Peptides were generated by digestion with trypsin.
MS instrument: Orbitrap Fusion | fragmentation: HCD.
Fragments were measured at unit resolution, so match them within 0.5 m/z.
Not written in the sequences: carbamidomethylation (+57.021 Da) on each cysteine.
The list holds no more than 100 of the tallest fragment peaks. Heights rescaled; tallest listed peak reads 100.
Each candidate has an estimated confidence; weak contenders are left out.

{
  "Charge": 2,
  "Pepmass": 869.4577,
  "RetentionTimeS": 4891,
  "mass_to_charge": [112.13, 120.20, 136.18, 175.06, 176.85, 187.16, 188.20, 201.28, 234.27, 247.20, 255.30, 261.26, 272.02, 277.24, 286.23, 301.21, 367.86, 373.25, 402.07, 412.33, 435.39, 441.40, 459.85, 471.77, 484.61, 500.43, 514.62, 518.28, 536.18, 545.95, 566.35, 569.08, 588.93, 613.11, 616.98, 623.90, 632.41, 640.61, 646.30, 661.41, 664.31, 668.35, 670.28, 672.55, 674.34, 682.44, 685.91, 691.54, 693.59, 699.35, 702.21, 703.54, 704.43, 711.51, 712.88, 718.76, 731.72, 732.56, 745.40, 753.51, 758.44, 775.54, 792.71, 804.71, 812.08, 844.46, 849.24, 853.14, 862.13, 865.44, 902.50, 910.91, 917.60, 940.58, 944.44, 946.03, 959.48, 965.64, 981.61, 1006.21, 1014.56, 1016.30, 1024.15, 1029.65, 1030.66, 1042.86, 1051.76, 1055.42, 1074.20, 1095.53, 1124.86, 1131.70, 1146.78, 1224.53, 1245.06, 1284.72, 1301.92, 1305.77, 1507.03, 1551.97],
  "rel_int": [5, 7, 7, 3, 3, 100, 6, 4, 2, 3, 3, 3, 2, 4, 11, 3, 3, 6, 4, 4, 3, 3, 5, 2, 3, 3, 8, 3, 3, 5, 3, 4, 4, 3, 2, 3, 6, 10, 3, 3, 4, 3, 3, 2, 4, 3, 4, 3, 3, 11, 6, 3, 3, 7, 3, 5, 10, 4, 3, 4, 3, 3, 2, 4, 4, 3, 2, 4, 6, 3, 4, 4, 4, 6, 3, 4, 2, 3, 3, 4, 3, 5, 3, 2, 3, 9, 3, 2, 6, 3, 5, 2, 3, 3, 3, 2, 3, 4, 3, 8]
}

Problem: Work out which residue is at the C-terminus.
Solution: A, alanine.

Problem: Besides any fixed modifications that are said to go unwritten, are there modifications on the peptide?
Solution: No.

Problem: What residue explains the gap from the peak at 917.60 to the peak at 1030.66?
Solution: Observed 113.06, residue mass 113.08, matched to leucine or isoleucine (L/I).

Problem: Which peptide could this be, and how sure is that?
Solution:
  YSGDLATLGKGELFVPA (0.99)

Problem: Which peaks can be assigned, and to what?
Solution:
y2: 187.16
y3: 286.23
b15: 1551.97
imm(F): 120.20
b13: 1305.77
y9: 917.60
b5: 536.18
b5-H2O: 518.28
y10: 1030.66
y11: 1131.70

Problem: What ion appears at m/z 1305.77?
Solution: Ion b13 is the peak at m/z 1305.77: the first 13 residues (YSGDLATLGKGEL), charge 1+.

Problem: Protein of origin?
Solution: Formylmethanofuran dehydrogenase subunit C (Mext_1824, A0ABF7PFK3), residues 249 to 265.

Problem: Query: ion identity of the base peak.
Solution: m/z 187.16, ion y2, the last 2 residues (PA), charge 1+.